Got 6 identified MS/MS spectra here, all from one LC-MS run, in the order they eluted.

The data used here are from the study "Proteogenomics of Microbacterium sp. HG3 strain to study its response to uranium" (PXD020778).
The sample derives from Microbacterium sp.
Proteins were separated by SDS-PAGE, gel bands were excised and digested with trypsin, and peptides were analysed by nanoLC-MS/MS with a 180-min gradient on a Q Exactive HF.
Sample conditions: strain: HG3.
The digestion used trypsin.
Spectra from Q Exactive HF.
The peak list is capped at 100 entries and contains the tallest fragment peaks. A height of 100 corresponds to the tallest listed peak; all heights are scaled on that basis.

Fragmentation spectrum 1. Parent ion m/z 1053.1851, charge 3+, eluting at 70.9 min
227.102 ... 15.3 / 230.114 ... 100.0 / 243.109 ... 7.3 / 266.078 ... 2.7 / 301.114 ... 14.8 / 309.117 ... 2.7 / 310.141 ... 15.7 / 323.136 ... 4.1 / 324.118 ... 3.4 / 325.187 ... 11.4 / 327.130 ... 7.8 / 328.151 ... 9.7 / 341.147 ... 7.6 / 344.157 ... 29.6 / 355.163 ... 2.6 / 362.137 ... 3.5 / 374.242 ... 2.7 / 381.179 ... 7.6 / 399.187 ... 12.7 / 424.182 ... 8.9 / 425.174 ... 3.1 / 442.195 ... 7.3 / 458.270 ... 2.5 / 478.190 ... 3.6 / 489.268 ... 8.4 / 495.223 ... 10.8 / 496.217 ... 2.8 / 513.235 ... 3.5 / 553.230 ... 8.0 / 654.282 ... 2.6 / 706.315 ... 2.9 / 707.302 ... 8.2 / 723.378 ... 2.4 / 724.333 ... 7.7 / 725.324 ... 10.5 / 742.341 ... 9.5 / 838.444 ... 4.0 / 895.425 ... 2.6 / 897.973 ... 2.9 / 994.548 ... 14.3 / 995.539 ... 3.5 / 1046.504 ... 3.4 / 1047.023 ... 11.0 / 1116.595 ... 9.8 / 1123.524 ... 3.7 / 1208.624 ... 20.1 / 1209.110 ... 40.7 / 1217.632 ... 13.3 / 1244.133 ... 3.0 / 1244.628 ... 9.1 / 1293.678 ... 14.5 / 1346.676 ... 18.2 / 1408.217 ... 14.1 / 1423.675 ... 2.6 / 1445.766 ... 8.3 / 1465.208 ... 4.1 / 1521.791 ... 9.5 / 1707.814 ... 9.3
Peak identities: internal PE = 227.102; b2 = 230.114; internal QN = 243.109; internal PET-H2O = 310.141; internal NPE-H2O = 323.136; internal PLN = 325.187; b3-NH3 = 327.130; internal PET = 328.151; internal NPE = 341.147; b3 = 344.157; internal PAEG = 355.163; internal PETA = 399.187; b4-NH3 = 424.182; internal NPET = 442.195; y8-NH3²⁺ = 489.268; b5-NH3 = 553.230; b6-NH3 = 654.282; b7-H2O = 724.333; b7-NH3 = 725.324; b7 = 742.341; y7 = 838.444; y8 = 994.548; y19²⁺ = 1046.504; y22²⁺ = 1208.624; y23²⁺ = 1244.133; y11 = 1293.678; y13 = 1521.791
Top candidate: TQNPETAPLNPAEGTDLDALDRGTYTQLR
Match probability: 90%
Bonds covered: 9 of 28
Protein: PH domain-containing protein (PWF71_03185, A0AAJ5VCF8)
Neutral mass: 3156.533 Da
Further peaks fit a co-eluting peptide: NGEVDM(ox)VETGSQELIDQVK (2+, m/z 1054.00): b3 = 301.114; y3 = 374.242; y10 = 1116.595; y11 = 1217.632; y12 = 1346.676; y15 = 1707.814

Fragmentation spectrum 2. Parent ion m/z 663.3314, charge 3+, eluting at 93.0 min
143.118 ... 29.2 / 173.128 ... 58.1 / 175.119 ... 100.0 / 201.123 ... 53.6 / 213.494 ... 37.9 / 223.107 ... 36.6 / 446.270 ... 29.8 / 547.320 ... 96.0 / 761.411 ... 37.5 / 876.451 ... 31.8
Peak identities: a2 = 173.128; y1 = 175.119; b2 = 201.123; y4 = 446.270; y5 = 547.320; y7 = 761.411; y8 = 876.451
Top candidate: TVQC(cam)ILFSYDDVTGTLR
Match probability: 90%
Bonds covered: 6 of 16
Neutral mass: 1986.972 Da

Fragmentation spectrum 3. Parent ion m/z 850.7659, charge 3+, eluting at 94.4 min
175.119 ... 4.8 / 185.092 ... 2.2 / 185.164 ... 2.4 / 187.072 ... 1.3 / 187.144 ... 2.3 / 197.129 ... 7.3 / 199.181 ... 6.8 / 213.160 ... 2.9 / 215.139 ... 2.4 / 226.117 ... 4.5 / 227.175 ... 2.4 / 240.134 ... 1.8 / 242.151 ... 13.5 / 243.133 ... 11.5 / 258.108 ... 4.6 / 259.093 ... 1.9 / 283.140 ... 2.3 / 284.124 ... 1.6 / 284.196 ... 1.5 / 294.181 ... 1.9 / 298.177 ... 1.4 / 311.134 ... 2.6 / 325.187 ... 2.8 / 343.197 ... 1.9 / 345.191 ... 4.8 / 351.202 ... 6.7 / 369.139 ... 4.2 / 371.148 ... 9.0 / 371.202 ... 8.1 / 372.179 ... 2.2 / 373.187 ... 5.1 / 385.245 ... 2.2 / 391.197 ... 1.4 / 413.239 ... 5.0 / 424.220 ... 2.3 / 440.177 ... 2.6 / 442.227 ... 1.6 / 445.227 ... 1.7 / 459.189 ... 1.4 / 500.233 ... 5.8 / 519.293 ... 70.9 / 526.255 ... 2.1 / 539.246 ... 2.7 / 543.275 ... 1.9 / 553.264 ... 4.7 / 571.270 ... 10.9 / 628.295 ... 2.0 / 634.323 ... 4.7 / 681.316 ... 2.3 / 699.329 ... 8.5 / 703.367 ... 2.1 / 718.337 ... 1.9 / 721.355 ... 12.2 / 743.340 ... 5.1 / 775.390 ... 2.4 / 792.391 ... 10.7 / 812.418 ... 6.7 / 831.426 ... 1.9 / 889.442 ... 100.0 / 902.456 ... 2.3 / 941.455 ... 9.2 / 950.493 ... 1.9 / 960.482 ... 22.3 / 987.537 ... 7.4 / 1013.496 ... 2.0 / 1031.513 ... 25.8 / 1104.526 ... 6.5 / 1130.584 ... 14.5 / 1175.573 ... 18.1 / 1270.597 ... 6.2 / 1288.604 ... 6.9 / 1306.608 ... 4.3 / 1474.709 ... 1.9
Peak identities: internal IV-CO = 185.164; internal TI-CO = 187.144; internal TI-H2O = 197.129; internal IV = 213.160; internal TI = 215.139; internal PAG = 226.117; internal AAP = 240.134; b3 = 242.151; internal LE = 243.133; internal EAG = 258.108; internal EE = 259.093; internal DPA = 284.124; internal IVA = 284.196; y2 = 294.181; y3 = 351.202; internal LEE = 372.179; internal PAGF = 373.187; internal TIVA = 385.245; y9²⁺ = 445.227; b5 = 500.233; y5 = 519.293; internal PASDPA = 539.246; a6 = 543.275; b6-H2O = 553.264; b6 = 571.270; b7 = 628.295; y6 = 634.323; b8-H2O = 681.316; b8 = 699.329; y7 = 721.355; y8 = 792.391; b9 = 812.418; y25³⁺ = 831.426; y9 = 889.442; b10 = 941.455; y10 = 960.482; y11-H2O = 1013.496; y11 = 1031.513; b11 = 1104.526; y12 = 1130.584; b13-H2O = 1288.604; b13 = 1306.608
Top candidate: GALEEAGALEYTTIVAAPASDPAGFK isolated at M+1
Match probability: 90%
Bonds covered: 20 of 25
Neutral mass: 2549.276 Da (M+1 peak)

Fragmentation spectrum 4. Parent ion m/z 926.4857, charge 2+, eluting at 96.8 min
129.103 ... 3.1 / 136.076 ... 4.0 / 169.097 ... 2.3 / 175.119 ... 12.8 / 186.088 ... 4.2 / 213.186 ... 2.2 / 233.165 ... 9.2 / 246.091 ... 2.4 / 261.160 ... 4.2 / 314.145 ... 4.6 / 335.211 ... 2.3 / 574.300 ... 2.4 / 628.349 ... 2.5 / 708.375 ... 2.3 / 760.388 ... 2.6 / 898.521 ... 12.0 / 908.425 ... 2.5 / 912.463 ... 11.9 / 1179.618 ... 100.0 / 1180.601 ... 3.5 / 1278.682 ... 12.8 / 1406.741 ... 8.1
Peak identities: internal PA = 169.097; y1 = 175.119; internal GQ = 186.088; a2 = 233.165; b2 = 261.160; internal GQQ = 314.145; b5 = 574.300; y6 = 708.375; y8 = 912.463; y11 = 1179.618; y12 = 1278.682; y13 = 1406.741
Top candidate: FLGQQVPAVGFSLGFER
Match probability: 90%
Bonds covered: 7 of 16
Neutral mass: 1850.957 Da

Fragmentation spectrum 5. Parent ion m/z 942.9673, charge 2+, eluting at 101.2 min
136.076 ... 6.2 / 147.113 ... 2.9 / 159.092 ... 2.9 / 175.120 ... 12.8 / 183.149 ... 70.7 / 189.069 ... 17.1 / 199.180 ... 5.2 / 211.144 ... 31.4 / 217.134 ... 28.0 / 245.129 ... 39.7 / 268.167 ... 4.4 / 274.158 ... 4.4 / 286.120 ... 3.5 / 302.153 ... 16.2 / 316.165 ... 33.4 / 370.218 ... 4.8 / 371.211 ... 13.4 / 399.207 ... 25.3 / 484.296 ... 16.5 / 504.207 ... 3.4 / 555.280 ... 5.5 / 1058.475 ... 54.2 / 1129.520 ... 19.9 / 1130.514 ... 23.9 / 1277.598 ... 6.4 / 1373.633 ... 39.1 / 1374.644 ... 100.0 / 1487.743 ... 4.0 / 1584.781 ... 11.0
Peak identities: imm Y = 136.076; y1 = 147.113; b2 = 189.069; internal GIP = 268.167; a3 = 274.158; b3 = 302.153; internal PFA = 316.165; a4 = 371.211; b4 = 399.207; internal PSGFD = 504.207; y5 = 555.280; y10 = 1058.475; y11 = 1129.520; y11 13C = 1130.514; y13 = 1373.633
Top candidate: MGIPIPFAPSGFDTSGYK
Match probability: 90%
Bonds covered: 8 of 17
Neutral mass: 1883.920 Da

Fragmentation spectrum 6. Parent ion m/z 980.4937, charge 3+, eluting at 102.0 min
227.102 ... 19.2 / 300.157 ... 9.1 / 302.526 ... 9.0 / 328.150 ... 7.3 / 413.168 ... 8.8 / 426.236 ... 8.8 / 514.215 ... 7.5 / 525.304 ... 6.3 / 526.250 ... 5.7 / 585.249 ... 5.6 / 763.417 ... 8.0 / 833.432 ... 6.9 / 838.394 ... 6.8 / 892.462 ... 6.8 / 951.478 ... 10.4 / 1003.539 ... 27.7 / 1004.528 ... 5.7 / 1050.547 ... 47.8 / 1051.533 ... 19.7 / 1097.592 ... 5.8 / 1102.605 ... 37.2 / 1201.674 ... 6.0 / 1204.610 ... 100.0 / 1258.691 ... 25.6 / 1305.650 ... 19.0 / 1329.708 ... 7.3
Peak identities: internal PE = 227.102; internal PET = 328.150; internal PEAD = 413.168; internal PSQL = 426.236; internal PETEG = 514.215; internal PSQLV = 525.304; b5 = 526.250; internal PETEGA = 585.249; b8 = 838.394; y7 = 892.462; b9 = 951.478; b10 = 1050.547; y19²⁺ = 1051.533; y10 = 1204.610; y11 = 1305.650
Top candidate: LPEADPSQLVPETEGATPSQEAWFALR
Match probability: 90%
Bonds covered: 7 of 26
Protein: DNA polymerase I (polA, A0A4Y4B5C0)
Neutral mass: 2938.459 Da